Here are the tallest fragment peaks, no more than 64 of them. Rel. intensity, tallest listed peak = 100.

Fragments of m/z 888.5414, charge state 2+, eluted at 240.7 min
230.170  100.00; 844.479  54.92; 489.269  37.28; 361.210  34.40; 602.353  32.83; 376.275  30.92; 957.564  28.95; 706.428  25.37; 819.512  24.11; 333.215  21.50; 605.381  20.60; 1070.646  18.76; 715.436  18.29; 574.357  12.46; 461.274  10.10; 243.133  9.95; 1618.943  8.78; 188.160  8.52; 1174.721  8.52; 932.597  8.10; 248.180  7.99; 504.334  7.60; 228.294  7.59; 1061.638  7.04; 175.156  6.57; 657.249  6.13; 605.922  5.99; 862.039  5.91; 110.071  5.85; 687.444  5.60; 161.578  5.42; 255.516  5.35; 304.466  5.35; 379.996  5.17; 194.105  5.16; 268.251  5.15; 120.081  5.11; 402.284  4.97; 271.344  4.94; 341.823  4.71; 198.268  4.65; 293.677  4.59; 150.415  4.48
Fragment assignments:
230.17 intact tag
243.13 int LE
333.22 a1+
361.21 b1+
376.28 y1+
461.27 a2+
489.27 b2+
504.33 y2+
574.36 a3+
602.35 b3+
605.38 y3+
687.44 a4+
706.43 y4+
715.44 b4+
819.51 y5+
844.48 b5+
932.60 y6+
957.56 b6+
1061.64 y7+
1070.65 b7+
1174.72 y8+
Peptide: (+229.16)-MQLLEIITTQK(+229.16)
ID confidence: 99%
Lower-ranked matches: none
Mods: a TMT 6/10/11-plex tag on the N-terminus and a TMT 6/10/11-plex tag on K11
Theoretical neutral mass: 1775.0632 Da
Precursor mass error: +2.8 ppm
Share of listed intensity explained: 80%
Species: Oryctolagus cuniculus
Order taken from the database: none

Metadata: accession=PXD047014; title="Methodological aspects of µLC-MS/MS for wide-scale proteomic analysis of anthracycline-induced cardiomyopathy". Material from Oryctolagus cuniculus was analysed. The proteins had been digested by trypsin. For these measurements the instrument was Q Exactive and fragmentation was done by HCD.